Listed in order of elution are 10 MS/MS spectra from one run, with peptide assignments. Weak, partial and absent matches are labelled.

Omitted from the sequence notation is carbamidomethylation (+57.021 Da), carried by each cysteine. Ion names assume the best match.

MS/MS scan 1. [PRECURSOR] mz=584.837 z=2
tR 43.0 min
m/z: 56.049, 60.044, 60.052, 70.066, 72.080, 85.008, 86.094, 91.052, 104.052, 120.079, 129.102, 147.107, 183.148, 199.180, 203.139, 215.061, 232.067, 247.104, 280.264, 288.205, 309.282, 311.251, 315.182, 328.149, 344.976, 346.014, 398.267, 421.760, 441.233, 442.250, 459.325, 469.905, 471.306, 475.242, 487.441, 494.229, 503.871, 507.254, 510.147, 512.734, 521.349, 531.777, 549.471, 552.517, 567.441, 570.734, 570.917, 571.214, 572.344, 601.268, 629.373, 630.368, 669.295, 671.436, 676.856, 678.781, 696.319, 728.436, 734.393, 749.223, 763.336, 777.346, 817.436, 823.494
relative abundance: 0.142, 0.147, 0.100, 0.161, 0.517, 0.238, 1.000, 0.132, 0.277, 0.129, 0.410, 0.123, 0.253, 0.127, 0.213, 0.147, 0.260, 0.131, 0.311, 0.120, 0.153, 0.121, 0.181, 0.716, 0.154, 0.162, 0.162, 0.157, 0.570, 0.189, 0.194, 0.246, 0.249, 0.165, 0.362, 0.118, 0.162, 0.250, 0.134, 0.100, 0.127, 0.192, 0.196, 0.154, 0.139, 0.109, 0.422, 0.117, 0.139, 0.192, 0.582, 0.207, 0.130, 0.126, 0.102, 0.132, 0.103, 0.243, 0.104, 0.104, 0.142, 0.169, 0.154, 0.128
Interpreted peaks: imm L/I 86.094, b3 328.149, y6 629.373, b4 441.233, imm V 72.080, y4 471.306, y7 728.436, imm P 70.066, y5 572.344
Assignment: (+27.99)-GELLVGTPAKR
Match probability: 0.85
Chemical formula: C51H89N15O16
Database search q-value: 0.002
Order taken from the database: G1-L3, P8-R11

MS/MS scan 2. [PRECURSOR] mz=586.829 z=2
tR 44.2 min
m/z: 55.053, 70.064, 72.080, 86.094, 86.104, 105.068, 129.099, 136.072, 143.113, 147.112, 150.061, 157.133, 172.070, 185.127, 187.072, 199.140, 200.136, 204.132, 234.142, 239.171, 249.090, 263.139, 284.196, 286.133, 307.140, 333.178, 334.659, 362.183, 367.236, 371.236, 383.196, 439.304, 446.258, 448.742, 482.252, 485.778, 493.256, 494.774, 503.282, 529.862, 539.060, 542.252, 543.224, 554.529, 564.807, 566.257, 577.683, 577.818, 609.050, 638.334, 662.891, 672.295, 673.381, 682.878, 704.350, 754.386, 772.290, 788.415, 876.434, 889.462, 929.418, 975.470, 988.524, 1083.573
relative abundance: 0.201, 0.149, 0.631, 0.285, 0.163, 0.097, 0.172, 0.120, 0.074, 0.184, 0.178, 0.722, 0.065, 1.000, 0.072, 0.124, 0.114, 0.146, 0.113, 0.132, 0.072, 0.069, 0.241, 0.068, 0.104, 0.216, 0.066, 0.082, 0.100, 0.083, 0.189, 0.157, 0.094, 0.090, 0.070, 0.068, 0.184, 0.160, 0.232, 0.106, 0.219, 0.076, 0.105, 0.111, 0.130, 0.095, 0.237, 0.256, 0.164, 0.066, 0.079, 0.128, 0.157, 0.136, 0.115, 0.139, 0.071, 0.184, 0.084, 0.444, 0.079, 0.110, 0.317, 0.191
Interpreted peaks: b2 185.127, a2 157.133, imm V 72.080, y9 889.462, y10 988.524, imm L/I 86.094, precursor-H2O^2 577.818, b3 284.196, y5 503.282, y3 333.178, y8 788.415, y1 147.112, y10^2 494.774, y7 673.381, y2 204.132, b4-H2O 367.236, y4 446.258, int(DA) 187.072, b5-H2O 482.252
Assignment: ALVTDAVGIEGK
Match probability: 0.99
Chemical formula: C51H89N13O18
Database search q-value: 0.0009
Peptide ends: one end was not made by the enzyme
Order taken from the database: A1-L2, A6-V7

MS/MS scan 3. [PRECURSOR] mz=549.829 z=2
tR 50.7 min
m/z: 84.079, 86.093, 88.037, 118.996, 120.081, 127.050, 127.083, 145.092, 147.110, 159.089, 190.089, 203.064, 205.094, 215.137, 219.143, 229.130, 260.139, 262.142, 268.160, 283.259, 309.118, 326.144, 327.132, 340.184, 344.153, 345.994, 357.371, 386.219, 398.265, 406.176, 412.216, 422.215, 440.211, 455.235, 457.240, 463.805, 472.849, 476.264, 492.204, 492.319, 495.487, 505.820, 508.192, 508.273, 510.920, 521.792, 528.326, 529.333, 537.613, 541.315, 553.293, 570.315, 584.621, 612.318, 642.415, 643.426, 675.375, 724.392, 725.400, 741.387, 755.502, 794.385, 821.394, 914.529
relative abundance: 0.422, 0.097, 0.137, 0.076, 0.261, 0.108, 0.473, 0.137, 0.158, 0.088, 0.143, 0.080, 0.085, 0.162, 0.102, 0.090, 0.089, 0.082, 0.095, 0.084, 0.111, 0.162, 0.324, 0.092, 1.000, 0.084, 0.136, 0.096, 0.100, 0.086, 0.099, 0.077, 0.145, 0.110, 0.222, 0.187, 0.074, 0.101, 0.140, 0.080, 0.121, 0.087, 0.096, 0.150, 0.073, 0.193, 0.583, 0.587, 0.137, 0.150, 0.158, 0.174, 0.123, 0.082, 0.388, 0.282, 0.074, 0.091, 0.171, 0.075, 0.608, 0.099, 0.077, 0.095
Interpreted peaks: -
Assignment: no peptide assigned

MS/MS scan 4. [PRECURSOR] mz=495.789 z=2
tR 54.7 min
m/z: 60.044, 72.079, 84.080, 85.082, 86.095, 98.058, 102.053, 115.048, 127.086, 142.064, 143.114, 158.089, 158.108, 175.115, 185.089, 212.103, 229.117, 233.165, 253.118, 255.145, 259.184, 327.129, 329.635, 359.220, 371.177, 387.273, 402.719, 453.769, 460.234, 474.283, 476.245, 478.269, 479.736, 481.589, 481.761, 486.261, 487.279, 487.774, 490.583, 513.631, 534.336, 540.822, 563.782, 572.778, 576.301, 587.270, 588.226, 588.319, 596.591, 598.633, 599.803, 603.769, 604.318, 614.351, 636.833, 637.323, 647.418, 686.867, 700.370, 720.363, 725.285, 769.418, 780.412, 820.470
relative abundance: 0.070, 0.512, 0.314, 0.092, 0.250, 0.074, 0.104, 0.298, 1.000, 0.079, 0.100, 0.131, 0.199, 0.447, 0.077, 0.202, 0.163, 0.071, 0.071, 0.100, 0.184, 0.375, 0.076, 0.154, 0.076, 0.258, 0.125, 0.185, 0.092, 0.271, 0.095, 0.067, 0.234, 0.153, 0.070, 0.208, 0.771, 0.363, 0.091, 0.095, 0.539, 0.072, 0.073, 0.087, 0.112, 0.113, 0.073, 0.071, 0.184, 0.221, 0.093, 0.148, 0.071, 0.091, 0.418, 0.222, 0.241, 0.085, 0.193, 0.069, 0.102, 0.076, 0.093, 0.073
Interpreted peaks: precursor-NH3^2 487.279, y4 534.336, imm V 72.079, b3-NH3 327.129, y3 387.273, imm L/I 86.095, y5 647.418, b2-NH3 212.103, b6-NH3 700.370, b5 604.318
Assignment: K(+43.01)GDLFLVR
Match probability: 0.25
Other candidates: (+43.01)-KGDLFLVR, 0.05
The site of the modification is ambiguous.

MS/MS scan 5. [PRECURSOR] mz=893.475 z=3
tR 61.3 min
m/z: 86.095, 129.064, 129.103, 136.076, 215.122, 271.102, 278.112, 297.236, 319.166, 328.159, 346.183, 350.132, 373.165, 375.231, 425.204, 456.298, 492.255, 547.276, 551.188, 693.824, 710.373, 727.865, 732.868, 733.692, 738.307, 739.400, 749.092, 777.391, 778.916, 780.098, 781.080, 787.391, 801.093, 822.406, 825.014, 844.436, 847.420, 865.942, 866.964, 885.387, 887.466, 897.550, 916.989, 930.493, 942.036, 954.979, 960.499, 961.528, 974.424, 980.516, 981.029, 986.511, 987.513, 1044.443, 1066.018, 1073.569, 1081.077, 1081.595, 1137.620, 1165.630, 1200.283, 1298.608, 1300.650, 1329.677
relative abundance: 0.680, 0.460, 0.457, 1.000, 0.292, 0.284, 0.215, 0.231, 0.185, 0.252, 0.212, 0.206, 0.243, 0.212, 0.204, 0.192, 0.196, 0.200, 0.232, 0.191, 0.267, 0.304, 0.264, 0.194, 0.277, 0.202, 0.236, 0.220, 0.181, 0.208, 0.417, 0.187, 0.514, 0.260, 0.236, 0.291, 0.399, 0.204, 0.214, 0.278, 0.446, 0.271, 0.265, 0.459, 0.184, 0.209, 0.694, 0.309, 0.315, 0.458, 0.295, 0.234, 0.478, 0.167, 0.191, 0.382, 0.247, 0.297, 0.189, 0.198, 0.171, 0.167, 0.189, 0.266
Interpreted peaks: imm Y 136.076, y9 960.499, imm L/I 86.095, y24^3 801.093, y19^2 987.513, b9-H2O 930.493, precursor-H2O^3 887.466, y8 847.420, y10 1073.569, b2 278.112, y3 375.231, y17^2 865.942, y5 547.276, y23^2 1165.630
Assignment: YNAGISVTK(+14.02)PDSSASIILGDKGDSIR
Match probability: 0.30
Other candidates: YNAGISVTKPD(+14.02)SSASIILGDKGDSIR, 0.05
The site of the modification is ambiguous.

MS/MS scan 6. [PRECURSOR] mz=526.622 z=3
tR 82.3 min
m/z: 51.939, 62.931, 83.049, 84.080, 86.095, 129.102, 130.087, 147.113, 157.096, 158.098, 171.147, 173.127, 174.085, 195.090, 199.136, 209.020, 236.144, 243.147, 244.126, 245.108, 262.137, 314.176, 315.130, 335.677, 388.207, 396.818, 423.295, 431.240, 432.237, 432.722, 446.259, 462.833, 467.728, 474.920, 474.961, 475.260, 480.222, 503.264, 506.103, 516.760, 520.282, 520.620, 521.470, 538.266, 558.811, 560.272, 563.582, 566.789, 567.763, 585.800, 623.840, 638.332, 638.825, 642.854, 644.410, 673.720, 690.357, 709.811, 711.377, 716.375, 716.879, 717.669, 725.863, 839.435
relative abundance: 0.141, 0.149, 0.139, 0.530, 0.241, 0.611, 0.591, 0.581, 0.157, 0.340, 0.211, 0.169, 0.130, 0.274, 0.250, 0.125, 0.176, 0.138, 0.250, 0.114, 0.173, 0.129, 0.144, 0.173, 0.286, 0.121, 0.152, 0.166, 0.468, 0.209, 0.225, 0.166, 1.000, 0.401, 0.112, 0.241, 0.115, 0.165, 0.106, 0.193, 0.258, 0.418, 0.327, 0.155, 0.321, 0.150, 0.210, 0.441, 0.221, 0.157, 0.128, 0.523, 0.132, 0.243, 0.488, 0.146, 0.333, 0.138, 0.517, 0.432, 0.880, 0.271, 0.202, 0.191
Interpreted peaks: a2 129.102, y1-NH3 130.087, y1 147.113, imm K-NH3 84.080, y13^2 711.377, y6 644.410, precursor-H2O^3 520.620, b3 244.126, imm L/I 86.095, y4 446.259, y2 262.137, b2 157.096, y2-NH3 245.108
Assignment: GVSILLPTDVVIADK plus a calcium ion in place of two protons (+37.947 Da), site not determined
Match probability: 0.30

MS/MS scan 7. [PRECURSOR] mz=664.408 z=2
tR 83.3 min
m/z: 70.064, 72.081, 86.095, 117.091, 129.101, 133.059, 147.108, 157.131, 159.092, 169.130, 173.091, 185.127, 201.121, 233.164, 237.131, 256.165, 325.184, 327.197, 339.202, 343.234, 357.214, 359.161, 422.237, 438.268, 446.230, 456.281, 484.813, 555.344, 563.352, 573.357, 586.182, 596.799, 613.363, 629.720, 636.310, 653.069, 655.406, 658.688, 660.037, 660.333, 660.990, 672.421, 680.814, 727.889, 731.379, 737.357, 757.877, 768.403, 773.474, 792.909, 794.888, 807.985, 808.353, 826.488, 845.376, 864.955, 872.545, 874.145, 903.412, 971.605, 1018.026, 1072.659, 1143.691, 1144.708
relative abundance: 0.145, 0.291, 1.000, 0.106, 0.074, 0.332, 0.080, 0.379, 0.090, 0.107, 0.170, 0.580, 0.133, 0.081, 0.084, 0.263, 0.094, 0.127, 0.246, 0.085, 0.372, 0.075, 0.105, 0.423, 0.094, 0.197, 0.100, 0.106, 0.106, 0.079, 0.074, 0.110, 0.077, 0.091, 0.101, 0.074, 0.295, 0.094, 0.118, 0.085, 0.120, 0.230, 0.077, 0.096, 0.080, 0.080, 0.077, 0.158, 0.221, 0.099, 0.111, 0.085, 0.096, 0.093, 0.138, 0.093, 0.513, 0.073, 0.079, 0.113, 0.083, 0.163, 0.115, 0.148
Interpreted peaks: imm L/I 86.095, b2 185.127, y8 872.545, b5-H2O 438.268, a2 157.131, b4 357.214, precursor-H2O^2 655.406, imm V 72.081, b3 256.165, b4-H2O 339.202, y6 672.421, y7 773.474, b5 456.281, int(AT) 173.091, y10 1072.659, int(TV) 201.121, y11 1143.691, y9 971.605, b6 555.344, y11-H2O^2 563.352, b9 826.488, y5 573.357, y1-H2O 129.101
Assignment: AIATVVTVAEILK
Match probability: 0.90
Chemical formula: C61H110N14O18
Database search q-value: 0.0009
Peptide ends: one end was not made by the enzyme
Order taken from the database: A1-I2, E10-K13

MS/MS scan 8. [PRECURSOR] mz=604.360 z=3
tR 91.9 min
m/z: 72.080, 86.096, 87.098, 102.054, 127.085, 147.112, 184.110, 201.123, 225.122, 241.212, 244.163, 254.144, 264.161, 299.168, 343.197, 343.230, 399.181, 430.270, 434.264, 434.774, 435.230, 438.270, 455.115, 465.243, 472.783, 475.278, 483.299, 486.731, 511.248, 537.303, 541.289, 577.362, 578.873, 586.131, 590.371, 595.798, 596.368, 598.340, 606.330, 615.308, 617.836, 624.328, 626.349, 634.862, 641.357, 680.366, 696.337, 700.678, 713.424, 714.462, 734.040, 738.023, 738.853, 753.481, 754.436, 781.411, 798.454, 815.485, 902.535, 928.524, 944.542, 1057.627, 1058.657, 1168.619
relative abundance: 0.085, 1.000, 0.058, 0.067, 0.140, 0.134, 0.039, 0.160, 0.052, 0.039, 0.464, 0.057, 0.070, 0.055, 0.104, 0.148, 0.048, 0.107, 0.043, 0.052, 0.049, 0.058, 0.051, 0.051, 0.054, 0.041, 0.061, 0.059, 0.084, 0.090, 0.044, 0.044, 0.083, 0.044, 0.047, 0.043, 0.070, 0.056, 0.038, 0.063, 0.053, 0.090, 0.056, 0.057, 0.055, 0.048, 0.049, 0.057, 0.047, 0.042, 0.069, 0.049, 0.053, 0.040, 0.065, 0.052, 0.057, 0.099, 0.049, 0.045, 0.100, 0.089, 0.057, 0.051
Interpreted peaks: imm L/I 86.096, y2 244.163, b2 201.123, y3 343.230, y1 147.112, y4 430.270, b4 343.197, y8 944.542, y7 815.485, b7-NH3 624.328, y9 1057.627, imm V 72.080, imm E 102.054, b8 754.436, b5-H2O 438.270, imm L/I isotope 87.098, b12^2 634.862, b12-NH3^2 626.349, b7 641.357, int(IAN) 299.168, y8^2 472.783, y6 714.462
Assignment: LSAAIANILETK(+43.01)LSVPK
Match probability: 0.90
Chemical formula: C81H143N21O25
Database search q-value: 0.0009
Order taken from the database: L1-S2, I5-N7

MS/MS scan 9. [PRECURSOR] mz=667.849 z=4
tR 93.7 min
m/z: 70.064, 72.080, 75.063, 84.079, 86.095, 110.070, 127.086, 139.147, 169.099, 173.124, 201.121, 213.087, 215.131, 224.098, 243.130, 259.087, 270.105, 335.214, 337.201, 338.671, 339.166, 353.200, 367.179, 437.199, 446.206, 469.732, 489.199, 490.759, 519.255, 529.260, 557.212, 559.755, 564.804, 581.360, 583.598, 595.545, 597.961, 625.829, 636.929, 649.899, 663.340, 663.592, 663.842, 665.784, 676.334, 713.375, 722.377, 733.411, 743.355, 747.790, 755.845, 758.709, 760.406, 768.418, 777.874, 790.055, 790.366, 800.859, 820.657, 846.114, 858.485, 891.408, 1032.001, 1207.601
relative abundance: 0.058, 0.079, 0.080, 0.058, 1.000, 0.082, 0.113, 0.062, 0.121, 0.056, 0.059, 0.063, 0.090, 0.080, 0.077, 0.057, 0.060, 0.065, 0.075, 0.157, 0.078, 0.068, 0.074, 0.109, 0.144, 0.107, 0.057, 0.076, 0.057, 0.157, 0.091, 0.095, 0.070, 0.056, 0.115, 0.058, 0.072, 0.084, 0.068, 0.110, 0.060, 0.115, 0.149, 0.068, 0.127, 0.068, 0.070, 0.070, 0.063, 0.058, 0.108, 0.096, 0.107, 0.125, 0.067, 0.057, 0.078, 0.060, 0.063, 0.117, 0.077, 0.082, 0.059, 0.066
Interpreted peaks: imm L/I 86.095, y6^2 338.671, b4 529.260, precursor-NH3^4 isotope 663.842, y9^2 446.206, y6 676.334, b13^2 768.418, precursor-NH3^4 663.592, y3 437.199, y9 891.408, y8 790.366, y7^2 367.179, precursor-H2O^4 663.340, imm P 70.064
Assignment: (+43.01)-IKEDPSLKPILEEIETGGPAAMMR
Match probability: 0.20
Other candidates: IK(+43.01)EDPSLKPILEEIETGGPAAMMR, 0.15
The site of the modification is ambiguous.

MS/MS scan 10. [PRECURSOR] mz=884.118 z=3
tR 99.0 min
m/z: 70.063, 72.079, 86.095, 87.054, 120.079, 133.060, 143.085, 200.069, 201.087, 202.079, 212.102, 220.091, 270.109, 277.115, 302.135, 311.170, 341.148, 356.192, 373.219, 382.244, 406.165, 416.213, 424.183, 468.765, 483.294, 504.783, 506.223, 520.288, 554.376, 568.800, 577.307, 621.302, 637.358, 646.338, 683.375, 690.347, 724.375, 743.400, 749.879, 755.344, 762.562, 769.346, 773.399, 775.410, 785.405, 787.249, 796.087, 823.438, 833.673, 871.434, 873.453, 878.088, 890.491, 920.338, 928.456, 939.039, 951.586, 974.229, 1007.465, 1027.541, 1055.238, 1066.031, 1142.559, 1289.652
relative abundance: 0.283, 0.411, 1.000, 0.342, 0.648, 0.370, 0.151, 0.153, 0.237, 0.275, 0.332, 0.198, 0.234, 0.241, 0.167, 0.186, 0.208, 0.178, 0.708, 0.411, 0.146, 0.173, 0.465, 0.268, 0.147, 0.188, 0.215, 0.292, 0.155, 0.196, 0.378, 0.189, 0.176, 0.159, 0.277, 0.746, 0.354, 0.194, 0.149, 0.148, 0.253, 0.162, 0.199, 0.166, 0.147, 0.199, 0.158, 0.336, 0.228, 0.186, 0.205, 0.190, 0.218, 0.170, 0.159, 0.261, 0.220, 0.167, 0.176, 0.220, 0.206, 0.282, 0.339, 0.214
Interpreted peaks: imm L/I 86.095, y3 373.219, imm F 120.079, imm V 72.079, int(PK(+43.01)I) 382.244, y5 577.307, y6 724.375, y10 1142.559, y7 823.438, y4 520.288, imm P 70.063, b20^2 1066.031, b6 683.375, y9 1027.541, int(PNE) 341.148, y3-NH3 356.192, b3 302.135, b12-NH3^2 646.338, int(PK(+43.01)IT) 483.294
Assignment: SDVPK(+43.01)ITPNELAEADGFVFGFPTR
Match probability: 0.40

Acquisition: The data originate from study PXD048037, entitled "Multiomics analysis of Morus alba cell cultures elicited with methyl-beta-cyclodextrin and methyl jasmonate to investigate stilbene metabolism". Species sampled: Morus alba. The sample: material: suspension culture cells; extract: total protein, phenol extraction, tryptic digest. enzyme=trypsin. Fragment spectra were generated by CID and measured on 6550 iFunnel Q-TOF LC/MS.